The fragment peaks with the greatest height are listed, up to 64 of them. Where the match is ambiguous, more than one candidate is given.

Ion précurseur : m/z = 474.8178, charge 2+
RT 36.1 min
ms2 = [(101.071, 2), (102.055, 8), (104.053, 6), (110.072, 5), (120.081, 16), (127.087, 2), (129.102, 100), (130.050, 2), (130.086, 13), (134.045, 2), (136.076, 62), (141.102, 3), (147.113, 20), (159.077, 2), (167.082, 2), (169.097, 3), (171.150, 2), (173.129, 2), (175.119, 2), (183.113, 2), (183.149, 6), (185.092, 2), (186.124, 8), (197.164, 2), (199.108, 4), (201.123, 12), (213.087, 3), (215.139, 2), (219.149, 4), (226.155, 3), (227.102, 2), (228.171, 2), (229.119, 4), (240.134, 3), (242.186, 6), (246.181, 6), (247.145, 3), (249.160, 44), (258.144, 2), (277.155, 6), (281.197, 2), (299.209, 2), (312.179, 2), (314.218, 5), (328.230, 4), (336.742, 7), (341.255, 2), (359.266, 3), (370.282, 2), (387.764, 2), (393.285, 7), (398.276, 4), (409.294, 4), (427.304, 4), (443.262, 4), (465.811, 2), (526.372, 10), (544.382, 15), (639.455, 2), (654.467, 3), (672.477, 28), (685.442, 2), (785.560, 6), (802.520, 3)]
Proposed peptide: YLKGKLVK (prob. 99%)
PTMs: none
Precursor mass error: +4.5 ppm
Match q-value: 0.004
Residues the ladder does not order: G4-K5
Peak assignments: {"y1-18": 129.102, "y1-17": 130.086, "Y immonium": 136.076, "y1": 147.113, "internal-KG": 186.124, "y2-18": 228.171, "internal-LK": 242.186, "y2": 246.181, "a2": 249.160, "b2": 277.155, "internal-LKG": 299.209, "internal-KGK": 314.218, "y6-17^2+": 328.230, "y6^2+": 336.742, "y3-18": 341.255, "y3": 359.266, "y7^2+": 393.285, "internal-GKLV": 398.276, "internal-LKGK": 427.304, "precursor-18^2+": 465.811, "y5": 544.382, "y6": 672.477, "b6-18": 685.442, "y7": 785.560, "b7": 802.520}

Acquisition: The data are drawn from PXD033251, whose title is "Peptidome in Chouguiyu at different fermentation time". The sample derives from Siniperca chuatsi. Sample details: material: fermented fish (Chouguiyu); treatment: spontaneous fermentation; time: 8 days fermentation; extract: peptide extract (0.01 M HCl, ethanol deproteinised). Data were acquired on peptides that had not been treated with a protease. The instrument was Q Exactive HF, and the fragmentation method was HCD.